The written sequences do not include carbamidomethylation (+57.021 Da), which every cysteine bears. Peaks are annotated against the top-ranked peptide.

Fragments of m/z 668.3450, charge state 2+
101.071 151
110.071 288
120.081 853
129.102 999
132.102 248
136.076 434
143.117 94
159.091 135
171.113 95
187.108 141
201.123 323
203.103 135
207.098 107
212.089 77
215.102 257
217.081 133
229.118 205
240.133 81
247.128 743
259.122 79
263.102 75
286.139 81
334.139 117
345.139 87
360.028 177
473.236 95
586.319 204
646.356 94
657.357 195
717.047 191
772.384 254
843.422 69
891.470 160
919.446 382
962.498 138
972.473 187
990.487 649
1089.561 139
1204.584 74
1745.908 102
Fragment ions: 132.10 = y1, 247.13 = y2, 217.08 = b2, 345.14 = b3, 473.24 = b4, 586.32 = b5, 657.36 = b6, 772.38 = b7, 919.45 = b8, 990.49 = b9, 1089.56 = b10, 1204.58 = b11, 229.12 = y2-H2O, 972.47 = b9-H2O, 962.50 = a9, 143.12 = int AV-CO, 171.11 = int AV, 187.11 = int VD-CO, 215.10 = int VD, 263.10 = int DF, 286.14 = int AVD, 334.14 = int ADF, 101.07 = imm Q, 120.08 = imm F
Proposed sequence: TDQKIADFAVDL (prob. 99%)
Formula: C59H94N14O21
Precursor error: +2.7 ppm
Explained intensity: 62%
Bonds covered: 10 of 11
From protein: Serpin I2 (Serpini2, Q9JK88)
Protein positions: 22-33
Residues the ladder does not order: T1-D2

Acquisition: The sample was obtained from Mus musculus. Sample details: material: pancreas; extract: peptides, guanidine HCl extraction and solid phase extraction, reduced and alkylated. The analysis was done without digesting the sample with a protease. Measurements were performed with Q Exactive as the instrument.